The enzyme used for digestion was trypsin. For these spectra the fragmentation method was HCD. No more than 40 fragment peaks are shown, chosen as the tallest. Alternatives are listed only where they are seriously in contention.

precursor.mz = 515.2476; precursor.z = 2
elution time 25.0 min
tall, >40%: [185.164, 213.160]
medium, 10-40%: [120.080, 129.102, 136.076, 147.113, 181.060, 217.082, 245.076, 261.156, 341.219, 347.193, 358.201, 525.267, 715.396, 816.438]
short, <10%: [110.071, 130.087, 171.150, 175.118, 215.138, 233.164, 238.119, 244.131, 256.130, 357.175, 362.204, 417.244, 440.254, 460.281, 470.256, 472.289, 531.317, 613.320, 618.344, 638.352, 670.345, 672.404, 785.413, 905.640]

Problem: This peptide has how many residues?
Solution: It has 8 residues.

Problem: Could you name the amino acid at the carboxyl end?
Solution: Lysine, i.e. K.

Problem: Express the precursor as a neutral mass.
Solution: 1028.481 Da, found by subtracting 1.00728 from the m/z and multiplying the difference by 2.

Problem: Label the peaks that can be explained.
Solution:
| m/z | ion |
|---|---|
| 147.113 | y1 +K |
| 261.156 | y2 +N |
| 362.204 | y3 +T |
| 525.267 | y4 +Y |
| 638.352 | y5 +L |
| 785.413 | y6 +F |
| 245.076 | b2 +DE |
| 129.102 | y1-H2O |
| 130.087 | y1-NH3 |
| 244.131 | y2-NH3 |
| 217.082 | a2 |
| 120.080 | imm(F) |
| 136.076 | imm(Y) |

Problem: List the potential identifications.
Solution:
* DEFLYTNK (99%)
Probable second peptide in the scan: VITPSAIAEK [z=2] - b2 213.160, y3 347.193, y5 531.317, y6 618.344, y7 715.396